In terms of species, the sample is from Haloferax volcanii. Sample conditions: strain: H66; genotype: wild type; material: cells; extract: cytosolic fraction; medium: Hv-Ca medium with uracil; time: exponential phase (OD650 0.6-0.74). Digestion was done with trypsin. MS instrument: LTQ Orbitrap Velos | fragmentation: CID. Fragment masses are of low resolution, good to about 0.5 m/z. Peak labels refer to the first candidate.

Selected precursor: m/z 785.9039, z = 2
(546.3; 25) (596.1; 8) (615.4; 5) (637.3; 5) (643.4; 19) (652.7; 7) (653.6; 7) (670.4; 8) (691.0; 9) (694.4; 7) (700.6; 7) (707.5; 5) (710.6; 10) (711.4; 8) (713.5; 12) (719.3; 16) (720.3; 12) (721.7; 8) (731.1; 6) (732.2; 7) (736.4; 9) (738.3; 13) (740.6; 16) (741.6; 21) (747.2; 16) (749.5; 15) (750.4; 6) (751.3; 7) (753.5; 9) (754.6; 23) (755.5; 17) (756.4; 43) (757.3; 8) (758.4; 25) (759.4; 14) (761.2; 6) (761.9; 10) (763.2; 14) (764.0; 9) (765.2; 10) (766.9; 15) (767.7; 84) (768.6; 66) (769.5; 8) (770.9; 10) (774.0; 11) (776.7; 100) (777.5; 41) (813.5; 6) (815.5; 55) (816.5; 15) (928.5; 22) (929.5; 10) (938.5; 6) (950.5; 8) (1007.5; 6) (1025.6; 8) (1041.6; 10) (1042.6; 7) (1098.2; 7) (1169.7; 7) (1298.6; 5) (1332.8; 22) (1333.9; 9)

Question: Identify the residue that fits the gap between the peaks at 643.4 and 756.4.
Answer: The two peaks differ by 113.0; this matches leucine or isoleucine (L/I), residue mass 113.1.

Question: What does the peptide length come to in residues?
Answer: A total of 15 residues.

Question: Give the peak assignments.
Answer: y6 546.3, y8 758.4, y9 815.5, y10 928.5, y11 1041.6, y12 1169.7, y13 1332.8, b5 643.4, b6 756.4, b7 813.5, b9 1025.6, b13²⁺ 670.4, b6-H2O 738.3, b9-H2O 1007.5, a5 615.4, p-H2O²⁺ 776.7, b6 isotope 757.3, y8 isotope 759.4, y9 isotope 816.5, y10 isotope 929.5, y11 isotope 1042.6, y13 isotope 1333.9

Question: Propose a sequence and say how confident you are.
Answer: HTYQLLGPDGSVAGR
Match confidence: 0.99

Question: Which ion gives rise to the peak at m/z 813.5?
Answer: The ion observed at m/z 813.5 is b7. It represents the first 7 residues (HTYQLLG), charge 1+.

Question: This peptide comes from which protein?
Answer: Uncharacterized protein (FQA18_01490, A0A558GF47), residues 92 to 106; it is shared, with other genes numbering 2.